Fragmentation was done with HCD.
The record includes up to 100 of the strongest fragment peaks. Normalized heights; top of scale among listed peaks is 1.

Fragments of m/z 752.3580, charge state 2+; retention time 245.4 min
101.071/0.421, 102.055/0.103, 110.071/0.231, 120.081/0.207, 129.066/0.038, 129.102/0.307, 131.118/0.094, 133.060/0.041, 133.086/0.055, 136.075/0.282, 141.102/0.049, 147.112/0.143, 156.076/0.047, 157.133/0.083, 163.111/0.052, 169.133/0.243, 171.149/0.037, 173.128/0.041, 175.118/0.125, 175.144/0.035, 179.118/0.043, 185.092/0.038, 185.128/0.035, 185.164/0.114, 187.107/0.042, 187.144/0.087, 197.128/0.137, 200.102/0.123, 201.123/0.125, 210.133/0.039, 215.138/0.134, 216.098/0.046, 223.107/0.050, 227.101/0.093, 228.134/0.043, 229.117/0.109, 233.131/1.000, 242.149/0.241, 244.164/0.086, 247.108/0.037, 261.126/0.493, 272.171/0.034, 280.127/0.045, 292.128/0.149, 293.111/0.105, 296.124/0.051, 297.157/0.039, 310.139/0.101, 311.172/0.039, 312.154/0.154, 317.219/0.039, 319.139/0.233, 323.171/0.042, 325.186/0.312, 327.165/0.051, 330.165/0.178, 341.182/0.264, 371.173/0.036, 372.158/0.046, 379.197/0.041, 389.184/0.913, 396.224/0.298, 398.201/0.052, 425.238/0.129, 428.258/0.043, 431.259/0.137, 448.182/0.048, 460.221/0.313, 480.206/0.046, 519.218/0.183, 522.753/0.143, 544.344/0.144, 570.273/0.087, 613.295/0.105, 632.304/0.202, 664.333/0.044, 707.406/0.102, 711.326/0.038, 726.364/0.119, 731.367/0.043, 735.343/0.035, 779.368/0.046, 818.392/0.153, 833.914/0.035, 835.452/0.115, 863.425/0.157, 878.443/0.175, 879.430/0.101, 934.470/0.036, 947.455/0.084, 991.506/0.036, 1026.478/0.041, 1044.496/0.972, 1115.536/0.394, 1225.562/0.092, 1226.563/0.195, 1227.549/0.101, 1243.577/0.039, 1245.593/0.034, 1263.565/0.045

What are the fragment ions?
* 319.14 = y2
* 448.18 = y3
* 519.22 = y4
* 632.30 = y5
* 731.37 = y6
* 818.39 = y7
* 947.46 = y8
* 1044.50 = y9
* 522.75 = y9++
* 1115.54 = y10
* 1243.58 = y11
* 261.13 = b2
* 389.18 = b3
* 460.22 = b4
* 1026.48 = y9-H2O
* 1226.56 = y11-NH3
* 613.30 = y11-H2O++
* 197.13 = b2-CH4SO
* 325.19 = b3-CH4SO
* 371.17 = b3-H2O
* 372.16 = b3-NH3
* 396.22 = b4-CH4SO
* 233.13 = a2
* 157.13 = LA-CO internal
* 185.13 = LA internal
* 187.11 = SV internal
* 200.10 = QA internal
* 227.10 = PE internal
* 242.15 = LQ internal
* 297.16 = QAP internal
* 101.07 = Q immonium
* 102.06 = E immonium
* 110.07 = H immonium
* 136.08 = Y immonium

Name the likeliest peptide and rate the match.
M[Oxidation]LQAPESVLAEHY
Reliability: confident, 99%